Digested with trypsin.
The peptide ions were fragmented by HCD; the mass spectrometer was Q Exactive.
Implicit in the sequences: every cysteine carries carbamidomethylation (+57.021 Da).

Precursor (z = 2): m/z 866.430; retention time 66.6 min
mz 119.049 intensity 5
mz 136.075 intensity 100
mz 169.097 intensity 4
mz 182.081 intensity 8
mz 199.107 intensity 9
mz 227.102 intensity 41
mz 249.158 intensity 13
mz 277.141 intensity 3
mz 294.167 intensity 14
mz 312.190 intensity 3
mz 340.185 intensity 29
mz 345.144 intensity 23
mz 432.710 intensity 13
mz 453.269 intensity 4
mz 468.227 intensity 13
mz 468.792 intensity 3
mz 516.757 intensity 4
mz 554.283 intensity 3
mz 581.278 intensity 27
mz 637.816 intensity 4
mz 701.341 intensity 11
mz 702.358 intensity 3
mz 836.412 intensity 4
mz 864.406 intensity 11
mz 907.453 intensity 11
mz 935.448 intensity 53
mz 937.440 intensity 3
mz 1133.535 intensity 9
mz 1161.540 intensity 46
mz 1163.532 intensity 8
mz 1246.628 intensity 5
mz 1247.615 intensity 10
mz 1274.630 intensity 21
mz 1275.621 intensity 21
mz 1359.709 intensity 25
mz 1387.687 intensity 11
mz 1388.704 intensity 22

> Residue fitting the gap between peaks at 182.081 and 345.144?
Measured gap 163.063 versus residue mass 163.063: a match to tyrosine (Y).

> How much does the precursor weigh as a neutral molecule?
1730.845 Da = 2 × (m/z − 1.00728).

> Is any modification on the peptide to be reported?
No.

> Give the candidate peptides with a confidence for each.
- RHPYFYAPELLYY | 99%

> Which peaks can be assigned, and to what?
- 136.08: immonium Y
- 169.10: int. AP
- 182.08: y1+
- 199.11: int. PE-CO
- 227.10: int. PE
- 277.14: b2-NH3+
- 294.17: b2+
- 340.19: int. PEL
- 345.14: y2+
- 432.71: b6++
- 453.27: int. PELL
- 468.23: b7++
- 516.76: b8++
- 554.28: b4+
- 581.28: b9++
- 637.82: b10++
- 701.34: b5+
- 836.41: a6+
- 864.41: b6+
- 907.45: a7+
- 935.45: b7+
- 1161.54: b9+
- 1246.63: a10+
- 1274.63: b10+

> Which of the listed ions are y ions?
y1 and y2.

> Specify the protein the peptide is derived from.
Albumin (ALB, P02769, Bos taurus), residues 168 to 180.

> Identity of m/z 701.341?
The peak at m/z 701.341 is assigned to b5+, which represents the first 5 residues (RHPYF), charge 1+.

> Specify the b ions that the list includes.
b2, b4, b5, b6, b7, b8, b9 and b10.